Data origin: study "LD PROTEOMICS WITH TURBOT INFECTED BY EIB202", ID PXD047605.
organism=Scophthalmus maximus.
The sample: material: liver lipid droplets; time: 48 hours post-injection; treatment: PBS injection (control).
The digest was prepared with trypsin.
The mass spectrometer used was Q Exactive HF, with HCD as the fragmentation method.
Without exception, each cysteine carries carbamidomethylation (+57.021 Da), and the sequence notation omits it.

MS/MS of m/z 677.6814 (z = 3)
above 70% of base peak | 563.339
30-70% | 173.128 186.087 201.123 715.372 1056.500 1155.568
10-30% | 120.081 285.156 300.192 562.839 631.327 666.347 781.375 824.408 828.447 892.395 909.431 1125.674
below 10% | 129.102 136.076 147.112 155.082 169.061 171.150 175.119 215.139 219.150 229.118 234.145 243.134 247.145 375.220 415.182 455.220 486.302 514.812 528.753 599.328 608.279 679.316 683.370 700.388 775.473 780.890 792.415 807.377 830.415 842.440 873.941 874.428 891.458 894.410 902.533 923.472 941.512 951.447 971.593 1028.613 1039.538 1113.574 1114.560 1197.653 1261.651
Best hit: GQVVSMPAPM[Oxidation]DHINLHIR 90%
Mods: oxidation on M10; Error: +1.7 ppm; Intensity explained: 23%; Bond coverage: 8 of 17; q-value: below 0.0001; Order not fixed by the main ion series: G1-Q2, P7-A8, P9-D11, H12-I17
Fragment matches: 169.06: b2-NH3 | 175.12: y1 | 186.09: b2 | 285.16: b3 | 599.33: y10-CH4SO 2+ | 631.33: y10 2+ | 683.37: y12-CH4SO 2+ | 715.37: y12 2+ | 780.89: y13 2+ | 824.41: y14 2+ | 873.94: y15 2+ | 902.53: y7 | 923.47: y16 2+ | 1197.65: y10-CH4SO | 1261.65: y10